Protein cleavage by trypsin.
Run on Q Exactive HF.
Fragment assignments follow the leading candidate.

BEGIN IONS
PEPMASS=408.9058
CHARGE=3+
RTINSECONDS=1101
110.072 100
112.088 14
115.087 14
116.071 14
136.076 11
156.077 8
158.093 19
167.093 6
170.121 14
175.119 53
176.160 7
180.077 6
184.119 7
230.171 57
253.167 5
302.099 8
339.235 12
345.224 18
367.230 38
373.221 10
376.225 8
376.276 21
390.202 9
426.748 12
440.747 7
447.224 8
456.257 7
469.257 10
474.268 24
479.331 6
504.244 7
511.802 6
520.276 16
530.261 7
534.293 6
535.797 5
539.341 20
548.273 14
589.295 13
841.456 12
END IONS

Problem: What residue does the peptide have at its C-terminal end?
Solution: R (arginine).

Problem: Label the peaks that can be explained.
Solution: 110.072 [imm H]; 112.088 [imm R-NH3]; 158.093 [y1-NH3]; 175.119 [y1]; 184.119 [b1 2+]; 230.171 [cleaved tag]; 302.099 [int(DEG)]; 339.235 [a1]; 345.224 [y3]; 367.230 [b1]; 376.225 [b4 2+]; 440.747 [b5 2+]; 456.257 [y4-H2O]; 469.257 [b6 2+]; 474.268 [y4]; 589.295 [y5]; 841.456 [y7-NH3]

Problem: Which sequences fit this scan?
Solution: (tmt)-HLRDEGLR, 99%

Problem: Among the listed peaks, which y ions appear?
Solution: y1, y3, y4 and y5.